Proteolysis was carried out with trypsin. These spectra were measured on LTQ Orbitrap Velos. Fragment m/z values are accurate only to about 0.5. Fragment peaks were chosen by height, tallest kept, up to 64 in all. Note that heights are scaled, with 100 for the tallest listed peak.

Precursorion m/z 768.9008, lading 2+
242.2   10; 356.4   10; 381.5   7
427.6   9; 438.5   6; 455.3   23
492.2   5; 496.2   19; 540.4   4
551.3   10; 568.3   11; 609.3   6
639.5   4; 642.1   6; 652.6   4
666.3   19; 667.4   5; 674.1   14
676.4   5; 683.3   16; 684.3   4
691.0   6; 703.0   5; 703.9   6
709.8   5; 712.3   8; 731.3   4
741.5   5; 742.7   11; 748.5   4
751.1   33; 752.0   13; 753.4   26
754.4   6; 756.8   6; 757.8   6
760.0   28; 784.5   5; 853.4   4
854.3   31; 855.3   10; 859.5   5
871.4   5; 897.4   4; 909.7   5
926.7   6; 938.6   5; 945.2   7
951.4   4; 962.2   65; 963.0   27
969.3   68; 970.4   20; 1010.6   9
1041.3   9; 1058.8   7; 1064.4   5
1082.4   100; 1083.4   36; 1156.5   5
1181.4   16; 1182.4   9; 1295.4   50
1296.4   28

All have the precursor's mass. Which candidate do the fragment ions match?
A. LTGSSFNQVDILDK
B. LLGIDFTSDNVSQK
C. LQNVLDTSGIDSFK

It is C, LQNVLDTSGIDSFK.

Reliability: 99%
Peak labels:
1082.4: y10
969.3: y9
1295.4: y12
1083.4: y10 isotope
854.3: y8
760.0: precursor-H2O++
1296.4: y12 isotope
753.4: y7
455.3: b4
970.4: y9 isotope
496.2: y4
666.3: y6 or b6-NH3
1181.4: y11
683.3: b6
568.3: b5
356.4: b3
855.3: y8 isotope
551.3: b5-NH3
242.2: b2
1041.3: b10
1182.4: y11 isotope
712.3: y13++
609.3: y5
754.4: y7 isotope
1156.5: b11
871.4: b8
1064.4: y10-H2O
784.5: b7
684.3: b6 isotope
951.4: y9-H2O
540.4: a5
853.4: b8-H2O